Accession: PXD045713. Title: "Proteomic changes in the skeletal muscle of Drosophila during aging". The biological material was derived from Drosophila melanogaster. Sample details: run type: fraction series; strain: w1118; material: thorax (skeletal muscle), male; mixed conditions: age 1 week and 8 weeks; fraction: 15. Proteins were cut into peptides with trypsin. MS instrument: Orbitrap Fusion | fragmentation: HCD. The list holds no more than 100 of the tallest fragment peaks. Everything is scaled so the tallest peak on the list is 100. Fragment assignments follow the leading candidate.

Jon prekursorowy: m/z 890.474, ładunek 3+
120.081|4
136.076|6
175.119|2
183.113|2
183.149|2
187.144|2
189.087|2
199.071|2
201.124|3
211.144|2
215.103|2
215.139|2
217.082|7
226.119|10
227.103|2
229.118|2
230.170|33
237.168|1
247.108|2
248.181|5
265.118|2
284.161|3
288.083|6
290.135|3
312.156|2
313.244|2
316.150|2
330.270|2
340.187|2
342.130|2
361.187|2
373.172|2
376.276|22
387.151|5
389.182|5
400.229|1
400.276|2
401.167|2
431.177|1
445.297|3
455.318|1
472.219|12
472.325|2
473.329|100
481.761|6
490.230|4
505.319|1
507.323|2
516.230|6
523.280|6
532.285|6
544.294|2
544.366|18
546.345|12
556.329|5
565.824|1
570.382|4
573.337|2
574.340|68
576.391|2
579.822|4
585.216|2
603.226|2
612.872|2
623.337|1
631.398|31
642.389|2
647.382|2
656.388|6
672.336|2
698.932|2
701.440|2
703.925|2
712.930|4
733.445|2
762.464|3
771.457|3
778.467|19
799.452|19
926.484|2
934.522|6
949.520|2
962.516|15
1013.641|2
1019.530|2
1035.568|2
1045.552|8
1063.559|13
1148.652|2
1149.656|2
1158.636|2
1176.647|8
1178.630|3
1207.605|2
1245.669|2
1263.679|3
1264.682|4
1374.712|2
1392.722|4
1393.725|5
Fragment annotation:
- 120.08: Imm-F
- 136.08: Imm-Y
- 183.11: internal-LS-H2O
- 187.14: internal-TL-CO
- 189.09: a2
- 199.07: b2-H2O
- 201.12: internal-LS
- 215.10: internal-VD
- 215.14: internal-TL
- 217.08: b2
- 226.12: internal-PQ
- 229.12: internal-EV
- 230.17: intact tag
- 237.17: y2^2
- 247.11: internal-YT-H2O
- 265.12: internal-YT
- 288.08: internal-DGD
- 316.15: internal-SEV
- 376.28: y1
- 387.15: internal-VDGD
- 389.18: internal-PQY
- 400.23: b5^2
- 401.17: internal-EVDG
- 431.18: internal-SEVD
- 445.30: internal-SK[+229.1629]
- 455.32: y2-H2O
- 473.33: y2
- 481.76: b6^2
- 490.23: internal-PQYT
- 523.28: b7-H2O^2
- 532.29: b7^2
- 544.37: y3
- 546.35: a3
- 556.33: b3-H2O
- 574.34: b3
- 579.82: b8-H2O^2
- 623.34: b9-H2O^2
- 631.40: y4
- 771.46: a5
- 778.47: y5
- 799.45: b5
- 934.52: a6
- 962.52: b6
- 1035.57: a7
- 1045.55: b7-H2O
- 1063.56: b7
- 1148.65: a8
- 1149.66: a8 M+1
- 1158.64: b8-H2O
- 1176.65: b8
- 1178.63: y9
- 1245.67: b9-H2O
- 1263.68: b9
- 1264.68: b9 M+1
- 1374.71: b10-H2O
- 1392.72: b10
- 1393.73: b10 M+1
Peptide: [+42.0106]-SSK[+229.1629]PQYTLSEVDGDLFSAPK[+229.1629]
Reliability: 99%
Modifications: acetylation on the N-terminus, a TMT 6/10/11-plex tag on K3 and a TMT 6/10/11-plex tag on K20 | Chemical formula: C114[13C]8H191N25[15N]2O39 | Stretches of unproven order: S1-S2, P4-Q5, D12-L15